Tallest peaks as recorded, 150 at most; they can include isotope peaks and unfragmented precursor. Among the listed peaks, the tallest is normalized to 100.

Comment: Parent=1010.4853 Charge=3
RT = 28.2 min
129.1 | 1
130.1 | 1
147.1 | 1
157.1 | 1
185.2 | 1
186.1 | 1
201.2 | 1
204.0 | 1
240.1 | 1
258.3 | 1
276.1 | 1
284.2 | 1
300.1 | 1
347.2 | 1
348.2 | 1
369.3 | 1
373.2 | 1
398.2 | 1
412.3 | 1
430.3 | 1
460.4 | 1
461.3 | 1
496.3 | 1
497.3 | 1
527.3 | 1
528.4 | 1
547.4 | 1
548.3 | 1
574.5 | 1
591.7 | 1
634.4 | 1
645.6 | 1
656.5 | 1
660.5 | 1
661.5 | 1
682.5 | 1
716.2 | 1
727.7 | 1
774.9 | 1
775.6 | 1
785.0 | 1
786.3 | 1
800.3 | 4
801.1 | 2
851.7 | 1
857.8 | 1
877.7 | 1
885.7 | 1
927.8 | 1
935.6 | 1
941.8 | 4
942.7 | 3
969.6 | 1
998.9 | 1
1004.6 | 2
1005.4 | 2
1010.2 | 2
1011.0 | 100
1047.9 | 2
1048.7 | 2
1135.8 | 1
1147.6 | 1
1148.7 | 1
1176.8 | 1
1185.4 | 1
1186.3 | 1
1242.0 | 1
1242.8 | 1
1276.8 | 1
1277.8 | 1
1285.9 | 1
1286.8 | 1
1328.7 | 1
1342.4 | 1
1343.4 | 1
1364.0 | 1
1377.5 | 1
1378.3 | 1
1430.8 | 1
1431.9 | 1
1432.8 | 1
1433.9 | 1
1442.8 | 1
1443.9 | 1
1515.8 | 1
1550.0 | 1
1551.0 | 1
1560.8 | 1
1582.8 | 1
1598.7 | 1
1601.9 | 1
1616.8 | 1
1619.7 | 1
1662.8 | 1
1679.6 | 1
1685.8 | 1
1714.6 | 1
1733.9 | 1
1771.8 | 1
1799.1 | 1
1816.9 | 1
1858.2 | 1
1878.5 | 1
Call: ALARDQ(deam)ANEGRESAEPGEPDSSTLSLAEK [moderate, 70%] or ALARDQAN(deam)EGRESAEPGEPDSSTLSLAEK [very low, 5%]
The site of the modification is ambiguous.
Measured neutral mass: 3028.434 Da
Matched peaks (first sequence):
941.8 b18++
800.3 b15++
1004.6 p-H2O+++
1047.9 b20++
1285.9 b25++
1342.4 b26++
347.2 y3
147.1 y1
276.1 y2
258.3 y2-H2O
1176.8 b23-H2O++
527.3 b5
1242.0 b24++
1185.4 b23++
129.1 y1-H2O
547.4 y5
935.6 y9
1377.5 b27++
460.4 y4
1147.6 y11
857.8 b25+++
656.5 b6
877.7 b17++
716.2 y14++
548.3 y5 M+1
185.2 b2
1430.8 y14
528.4 b5 M+1
157.1 a2
412.3 b4
660.5 y6
574.5 y11++

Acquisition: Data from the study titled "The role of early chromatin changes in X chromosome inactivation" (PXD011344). The specimen is from Mus musculus. Conditions of this sample: strain: TX1072 female embryonic stem cell line or derived clone; material: embryonic stem cell nuclear extract; extract: anti-FLAG immunoprecipitation, on-bead digest. Digested with trypsin. The spectra come from Orbitrap Fusion, and fragmentation was by HCD. MS2 resolution: low (0.5 m/z tolerance).